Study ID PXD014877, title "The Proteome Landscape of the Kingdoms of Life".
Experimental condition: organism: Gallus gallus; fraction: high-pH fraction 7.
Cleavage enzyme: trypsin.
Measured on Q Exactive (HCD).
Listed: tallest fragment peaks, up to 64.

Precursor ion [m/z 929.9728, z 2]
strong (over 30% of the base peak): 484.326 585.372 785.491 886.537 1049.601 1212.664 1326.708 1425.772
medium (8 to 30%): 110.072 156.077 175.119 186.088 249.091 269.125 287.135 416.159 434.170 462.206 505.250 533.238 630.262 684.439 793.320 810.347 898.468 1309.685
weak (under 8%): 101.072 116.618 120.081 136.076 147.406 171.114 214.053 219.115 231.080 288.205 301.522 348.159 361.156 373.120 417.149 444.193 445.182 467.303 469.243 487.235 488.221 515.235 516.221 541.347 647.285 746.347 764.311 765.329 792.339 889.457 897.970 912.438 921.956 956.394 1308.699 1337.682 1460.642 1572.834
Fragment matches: y(1) +R = 175.119, y(2) +L = 288.205, y(4) +PV = 484.326, y(5) +T = 585.372, y(6) +V = 684.439, y(7) +T = 785.491, y(8) +T = 886.537, y(9) +Y = 1049.601, y(10) +Y = 1212.664, y(11) +N = 1326.708, y(12) +V = 1425.772, b(2) +AN = 186.088, b(3) +T = 287.135, b(4) +M[Oxidation] = 434.170, b(5) +V = 533.238, b(6) +N = 647.285, b(7) +Y = 810.347, y(4)-NH3 = 467.303, y(11)-H2O = 1308.699, y(11)-NH3 = 1309.685, b(3)-H2O = 269.125, b(4)-H2O = 416.159, b(4)-NH3 = 417.149, b(5)-CH4SO = 469.243, b(5)-H2O = 515.235, b(6)-NH3 = 630.262, b(7)-CH4SO = 746.347, b(7)-H2O = 792.339, b(7)-NH3 = 793.320, b(8)-NH3 = 956.394, parent-CH4SO++ = 897.970, internal TM[Oxidation]-H2O = 231.080, internal TM[Oxidation] = 249.091, internal TM[Oxidation]V = 348.159, internal M[Oxidation]VN = 361.156, internal NTM[Oxidation]V = 462.206, Y immonium = 136.076, parent-CH4SO++ isotope = 898.468
Suggested sequence: ANTM[Oxidation]VNYYTTVTPVLR
Probability correct: 99%
Alternative assignments: none
PTMs: oxidation on M4 | Calculated mass: 1857.9295 Da | Precursor mass error: +0.8 ppm | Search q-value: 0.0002 | Observed mass: 1857.931 Da | Order not shown by the fragments: A1-N2, P13-V14